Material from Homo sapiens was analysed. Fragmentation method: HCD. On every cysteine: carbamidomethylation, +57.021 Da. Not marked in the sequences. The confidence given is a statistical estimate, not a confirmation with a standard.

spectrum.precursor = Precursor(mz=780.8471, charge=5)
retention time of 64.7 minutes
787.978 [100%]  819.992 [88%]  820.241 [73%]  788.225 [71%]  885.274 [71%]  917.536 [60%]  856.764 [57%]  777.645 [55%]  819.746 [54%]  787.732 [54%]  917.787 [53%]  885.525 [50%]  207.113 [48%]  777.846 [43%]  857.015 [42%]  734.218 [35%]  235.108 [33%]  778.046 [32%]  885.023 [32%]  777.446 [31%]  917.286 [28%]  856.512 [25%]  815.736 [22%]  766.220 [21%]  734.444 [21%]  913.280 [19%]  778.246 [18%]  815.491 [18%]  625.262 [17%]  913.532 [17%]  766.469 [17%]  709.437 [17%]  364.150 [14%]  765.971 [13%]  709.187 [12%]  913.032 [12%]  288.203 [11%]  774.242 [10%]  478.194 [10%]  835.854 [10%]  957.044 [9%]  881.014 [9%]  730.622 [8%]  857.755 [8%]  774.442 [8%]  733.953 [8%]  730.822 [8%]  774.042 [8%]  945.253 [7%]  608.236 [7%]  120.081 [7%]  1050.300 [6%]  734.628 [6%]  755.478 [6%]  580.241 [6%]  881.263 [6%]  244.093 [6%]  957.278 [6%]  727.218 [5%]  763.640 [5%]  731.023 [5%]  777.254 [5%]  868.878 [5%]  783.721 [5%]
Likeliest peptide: SFENFQSQVTQVIEGNAAVVLRSRLKVRVVKELR (0.60) / none of these (0.40)
Explained peaks: {"120.081": "imm. F", "207.113": "a2", "235.108": "b2", "288.203": "y2", "364.150": "b3", "478.194": "b4", "608.236": "b5-NH3", "625.262": "b5", "777.446": "precursor-NH3^5", "777.645": "precursor-NH3^5 isotope", "777.846": "precursor-NH3^5 2nd isotope", "778.046": "precursor-NH3^5 3rd isotope", "835.854": "y22+++", "868.878": "y23+++", "945.253": "y25+++"}